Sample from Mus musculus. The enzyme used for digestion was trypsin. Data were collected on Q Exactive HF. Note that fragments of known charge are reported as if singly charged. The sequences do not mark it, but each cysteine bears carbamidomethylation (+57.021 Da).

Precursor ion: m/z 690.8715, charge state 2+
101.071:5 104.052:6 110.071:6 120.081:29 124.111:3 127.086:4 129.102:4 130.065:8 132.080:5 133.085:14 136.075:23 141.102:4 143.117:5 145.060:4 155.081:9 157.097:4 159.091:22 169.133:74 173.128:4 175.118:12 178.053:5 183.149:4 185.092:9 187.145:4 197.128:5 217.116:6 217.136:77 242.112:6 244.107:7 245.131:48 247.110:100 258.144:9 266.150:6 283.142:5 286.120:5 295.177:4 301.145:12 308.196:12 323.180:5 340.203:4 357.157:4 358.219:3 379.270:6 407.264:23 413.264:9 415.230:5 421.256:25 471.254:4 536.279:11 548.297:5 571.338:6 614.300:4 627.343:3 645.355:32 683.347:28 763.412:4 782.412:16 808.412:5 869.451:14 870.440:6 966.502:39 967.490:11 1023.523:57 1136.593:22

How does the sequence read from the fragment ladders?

A precursor at m/z 690.8715 with charge 2+ means a neutral mass of 1379.728 Da.

y ladder, read from the C-terminal end, beginning with water plus a proton (19.018):
y1 175.118: +156.100 = R
y3 421.256: +246.138 = a gap that fits F + V (order open)
y4 536.279: +115.023 = D
y5 683.347: +147.068 = F
y6 782.412: +99.065 = V
y7 869.451: +87.039 = S
y8 966.502: +97.051 = P
y9 1023.523: +57.021 = G
y10 1136.593: +113.070 = L/I
From the last y ion to the whole peptide (MH+): 244.14 = a gap that fits L/I + M (order open)

b ladder (N-terminus first), start = proton (1.007):
b2 245.131: +244.124 = a gap that fits F + P, or L/I + M (order open)
b3 358.219: +113.088 = L/I
b4 415.230: +57.011 = G

From these steps alone: [gap 244.124]LGPSVFD[gap 246.138]R. Each L may be isoleucine.

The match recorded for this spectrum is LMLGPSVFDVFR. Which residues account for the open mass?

- LM: calculated 244.125, observed 244.124
- VF: calculated 246.137, observed 246.138
Calculated mass 1379.727 Da; observed 1379.728 Da.

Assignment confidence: very high
Labelled peaks:
217.136 a2+
1023.523 y9+
245.131 b2+
966.502 y8+
120.081 immonium F
683.347 y5+
421.256 y3+
1136.593 y10+
782.412 y6+
869.451 y7+
175.118 y1+
536.279 y4+
185.092 internal-PS
155.081 internal-GP
242.112 internal-GPS
104.052 immonium M
415.230 b4+
340.203 b3-H2O+
127.086 internal-GP-CO
157.097 internal-PS-CO
358.219 b3+